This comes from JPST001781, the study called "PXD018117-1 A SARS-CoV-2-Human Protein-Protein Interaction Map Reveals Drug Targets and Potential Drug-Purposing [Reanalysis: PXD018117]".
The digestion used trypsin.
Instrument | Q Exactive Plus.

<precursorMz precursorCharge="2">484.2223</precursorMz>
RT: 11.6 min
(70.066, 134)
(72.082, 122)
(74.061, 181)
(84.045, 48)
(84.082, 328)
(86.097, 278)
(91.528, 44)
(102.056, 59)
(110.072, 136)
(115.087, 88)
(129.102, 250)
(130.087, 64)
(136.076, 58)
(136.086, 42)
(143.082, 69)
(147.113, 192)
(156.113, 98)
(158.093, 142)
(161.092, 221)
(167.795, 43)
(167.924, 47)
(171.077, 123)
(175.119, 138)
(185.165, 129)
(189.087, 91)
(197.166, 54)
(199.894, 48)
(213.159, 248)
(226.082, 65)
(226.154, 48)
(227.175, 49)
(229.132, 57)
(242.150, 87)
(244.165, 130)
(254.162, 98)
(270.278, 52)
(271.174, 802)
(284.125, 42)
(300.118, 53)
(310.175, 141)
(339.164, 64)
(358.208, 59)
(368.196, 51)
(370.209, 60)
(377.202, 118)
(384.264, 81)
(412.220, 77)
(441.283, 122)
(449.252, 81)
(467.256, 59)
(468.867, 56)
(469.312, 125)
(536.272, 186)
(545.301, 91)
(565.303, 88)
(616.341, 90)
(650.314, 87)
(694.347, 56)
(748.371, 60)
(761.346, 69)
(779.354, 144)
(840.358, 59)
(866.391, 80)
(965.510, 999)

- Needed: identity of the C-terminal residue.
  Lysine (K).

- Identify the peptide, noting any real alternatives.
  1) TSENPEYK [high, 99%]

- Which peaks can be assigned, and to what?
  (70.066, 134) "imm(P)"
(72.082, 122) "n/a"
(74.061, 181) "a1+"
(84.045, 48) "imm(E-H2O)"
(84.082, 328) "imm(K-NH3)"
(86.097, 278) "n/a"
(91.528, 44) "n/a"
(102.056, 59) "imm(E)"
(110.072, 136) "n/a"
(115.087, 88) "n/a"
(129.102, 250) "y1-H2O+"
(130.087, 64) "y1-NH3+"
(136.076, 58) "imm(Y)"
(136.086, 42) "n/a"
(143.082, 69) "n/a"
(147.113, 192) "y1+"
(156.113, 98) "n/a"
(158.093, 142) "n/a"
(161.092, 221) "a2+"
(167.795, 43) "n/a"
(167.924, 47) "n/a"
(171.077, 123) "b2-H2O+"
(175.119, 138) "n/a"
(185.165, 129) "n/a"
(189.087, 91) "b2+"
(197.166, 54) "n/a"
(199.894, 48) "n/a"
(213.159, 248) "n/a"
(226.082, 65) "n/a"
(226.154, 48) "n/a"
(227.175, 49) "n/a"
(229.132, 57) "n/a"
(242.150, 87) "n/a"
(244.165, 130) "n/a"
(254.162, 98) "n/a"
(270.278, 52) "n/a"
(271.174, 802) "n/a"
(284.125, 42) "n/a"
(300.118, 53) "b3-H2O+"
(310.175, 141) "y2+"
(339.164, 64) "n/a"
(358.208, 59) "n/a"
(368.196, 51) "n/a"
(370.209, 60) "n/a"
(377.202, 118) "n/a"
(384.264, 81) "n/a"
(412.220, 77) "n/a"
(441.283, 122) "n/a"
(449.252, 81) "n/a"
(467.256, 59) "n/a"
(468.867, 56) "n/a"
(469.312, 125) "n/a"
(536.272, 186) "y4+"
(545.301, 91) "n/a"
(565.303, 88) "n/a"
(616.341, 90) "n/a"
(650.314, 87) "y5+"
(694.347, 56) "n/a"
(748.371, 60) "n/a"
(761.346, 69) "y6-H2O+"
(779.354, 144) "y6+"
(840.358, 59) "n/a"
(866.391, 80) "y7+"
(965.510, 999) "n/a"

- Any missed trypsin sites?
  None present.

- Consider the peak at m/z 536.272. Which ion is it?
  m/z: 536.272 | Ion: y4+ | Description: the last 4 residues (PEYK), charge 1+